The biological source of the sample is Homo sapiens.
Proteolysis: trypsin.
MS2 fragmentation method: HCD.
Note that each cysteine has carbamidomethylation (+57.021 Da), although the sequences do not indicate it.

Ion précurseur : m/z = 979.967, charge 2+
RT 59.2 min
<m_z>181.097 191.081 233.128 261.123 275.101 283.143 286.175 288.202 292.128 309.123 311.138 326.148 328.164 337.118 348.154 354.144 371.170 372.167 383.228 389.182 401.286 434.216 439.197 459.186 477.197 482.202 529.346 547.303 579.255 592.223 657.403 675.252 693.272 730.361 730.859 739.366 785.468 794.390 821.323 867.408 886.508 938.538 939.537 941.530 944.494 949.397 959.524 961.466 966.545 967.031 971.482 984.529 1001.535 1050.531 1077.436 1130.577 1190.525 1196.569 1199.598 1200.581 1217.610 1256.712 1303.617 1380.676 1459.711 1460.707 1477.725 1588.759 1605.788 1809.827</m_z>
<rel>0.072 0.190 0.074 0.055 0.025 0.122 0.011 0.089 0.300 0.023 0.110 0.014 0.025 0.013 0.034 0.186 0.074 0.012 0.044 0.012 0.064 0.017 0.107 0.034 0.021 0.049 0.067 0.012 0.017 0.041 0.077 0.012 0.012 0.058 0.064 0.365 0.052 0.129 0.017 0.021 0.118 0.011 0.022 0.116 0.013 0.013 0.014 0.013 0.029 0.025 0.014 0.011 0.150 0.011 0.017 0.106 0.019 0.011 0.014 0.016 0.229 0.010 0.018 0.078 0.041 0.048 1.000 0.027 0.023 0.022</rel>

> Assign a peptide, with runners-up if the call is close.
(carb)-FYQPYSEDTQQQIIR
Probability: 0.99
Other candidates: n/a

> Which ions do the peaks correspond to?
288.202 -> y2 | 401.286 -> y3 | 529.346 -> y4 | 657.403 -> y5 | 785.468 -> y6 | 886.508 -> y7 | 1001.535 -> y8 | 1130.577 -> y9 | 1217.610 -> y10 | 1380.676 -> y11 | 1477.725 -> y12 | 739.366 -> y12^2 | 1605.788 -> y13 | 191.081 -> b1 | 354.144 -> b2 | 482.202 -> b3 | 579.255 -> b4 | 1199.598 -> y10-H2O | 1200.581 -> y10-NH3 | 1459.711 -> y12-H2O | 1460.707 -> y12-NH3 | 730.361 -> y12-H2O^2 | 730.859 -> y12-NH3^2 | 1588.759 -> y13-NH3 | 794.390 -> y13-H2O^2 | 326.148 -> a2 | 233.128 -> int(PY-CO) | 261.123 -> int(PY) | 292.128 -> int(YQ) | 348.154 -> int(PYS) | 389.182 -> int(YQP) | 477.197 -> int(PYSE) | 592.223 -> int(PYSED) | 693.272 -> int(PYSEDT)